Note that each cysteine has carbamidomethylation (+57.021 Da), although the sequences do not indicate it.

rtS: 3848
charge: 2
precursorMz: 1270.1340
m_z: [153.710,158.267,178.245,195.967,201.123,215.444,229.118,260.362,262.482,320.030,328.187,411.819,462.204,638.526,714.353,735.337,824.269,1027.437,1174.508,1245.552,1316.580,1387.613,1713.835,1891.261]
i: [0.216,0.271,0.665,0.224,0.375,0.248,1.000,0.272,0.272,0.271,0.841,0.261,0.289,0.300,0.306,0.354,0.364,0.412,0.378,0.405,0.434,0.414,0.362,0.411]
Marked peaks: 735.34: y6, 1027.44: y8, 1174.51: y9, 1245.55: y10, 1316.58: y11, 1387.61: y12, 229.12: b2, 328.19: b3, 201.12: a2
Proposed sequence: EVVLPASITEIAAAFYECGELEK
Estimated confidence: 90%
Mods: only the fixed ones
Calculated mass: 2538.2564 Da
Mass error: -1.1 ppm
Precursor neutral mass: 2538.253 Da
Order not shown by the fragments: E1-V2, L4-I11, Y16-E17, C18-K23

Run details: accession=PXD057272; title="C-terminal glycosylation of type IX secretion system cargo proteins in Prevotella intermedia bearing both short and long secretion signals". The sample is from Prevotella intermedia ATCC 25611 = DSM 20706. Sample details: strain: ATCC 25611; medium: brain-heart infusion and tryptic soy broth with hemin, vitamin K and cysteine; time: 24 h growth. The proteins were cleaved with trypsin. Instrument: Orbitrap Fusion Lumos.